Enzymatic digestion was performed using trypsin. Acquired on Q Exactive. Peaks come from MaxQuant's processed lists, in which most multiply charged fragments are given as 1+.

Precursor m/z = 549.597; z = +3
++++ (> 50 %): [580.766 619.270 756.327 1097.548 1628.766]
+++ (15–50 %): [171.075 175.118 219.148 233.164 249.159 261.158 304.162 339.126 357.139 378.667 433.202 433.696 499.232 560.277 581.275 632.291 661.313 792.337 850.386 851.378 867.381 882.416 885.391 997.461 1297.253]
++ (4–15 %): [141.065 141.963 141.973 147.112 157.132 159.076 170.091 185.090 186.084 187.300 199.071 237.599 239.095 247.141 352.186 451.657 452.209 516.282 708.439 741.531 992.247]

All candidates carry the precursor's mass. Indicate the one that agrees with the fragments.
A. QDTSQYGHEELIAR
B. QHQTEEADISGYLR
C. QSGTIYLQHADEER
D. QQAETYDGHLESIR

C, namely QSGTIYLQHADEER. Number of matched b and y ions: 1 for A, 1 for B, 9 for C and 1 for D.

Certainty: 99%
Peak annotations: 175.118 y1 | 199.071 b2-17 | 304.162 y2 | 357.139 b4-17 | 378.667 y6^2 | 433.202 y3 | 433.696 y7-18^2 | 499.232 y8^2 | 580.766 y9^2 | 619.270 y5 | 632.291 b6-18 | 756.327 y6 | 997.461 y8